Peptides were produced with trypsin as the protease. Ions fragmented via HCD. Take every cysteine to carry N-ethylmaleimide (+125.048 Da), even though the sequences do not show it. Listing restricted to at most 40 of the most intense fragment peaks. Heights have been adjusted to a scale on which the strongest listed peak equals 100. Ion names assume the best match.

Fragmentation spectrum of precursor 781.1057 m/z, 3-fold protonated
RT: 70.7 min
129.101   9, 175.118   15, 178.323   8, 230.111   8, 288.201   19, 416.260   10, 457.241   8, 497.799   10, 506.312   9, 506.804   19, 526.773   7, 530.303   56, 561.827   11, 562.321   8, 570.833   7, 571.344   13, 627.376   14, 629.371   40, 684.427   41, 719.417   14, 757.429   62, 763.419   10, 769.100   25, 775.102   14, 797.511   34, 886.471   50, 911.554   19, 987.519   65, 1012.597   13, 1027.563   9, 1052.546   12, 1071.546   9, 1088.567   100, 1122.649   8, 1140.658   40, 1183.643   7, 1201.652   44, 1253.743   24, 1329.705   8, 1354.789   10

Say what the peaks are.
175.118 (y_1 +R), 288.201 (y_2 +I), 416.260 (y_3 +Q), 530.303 (y_4 +N), 629.371 (y_5 +V), 757.429 (y_6 +Q), 886.471 (y_7 +E), 987.519 (y_8 +T), 1088.567 (y_9 +T), 1201.652 (y_10 +L), 1329.705 (y_11 +Q), 571.344 (b_5), 684.427 (b_6 +I), 797.511 (b_7 +L), 911.554 (b_8 +N), 1012.597 (b_9 +T), 506.804 (b_9^2), 1140.658 (b_10 +Q), 570.833 (b_10^2), 1253.743 (b_11 +L), 627.376 (b_11^2), 1354.789 (b_12 +T), 1027.563 (b_18^2), 1071.546 (y_9-NH3), 1183.643 (y_10-H2O), 497.799 (b_9-H2O^2), 1122.649 (b_10-H2O), 561.827 (b_10-H2O^2), 562.321 (b_10-NH3^2), 719.417 (b_13-H2O^2), 775.102 (precursor-H2O^3), 230.111 (int(TQ)), 457.241 (int(LNTQ))

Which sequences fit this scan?
KLESLILNTQLTTEQVNQIR
Probability: 99%

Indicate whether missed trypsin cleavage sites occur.
Missed after K1; count 1.

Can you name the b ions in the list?
b5, b6, b7, b8, b9, b10, b11, b12 and b18.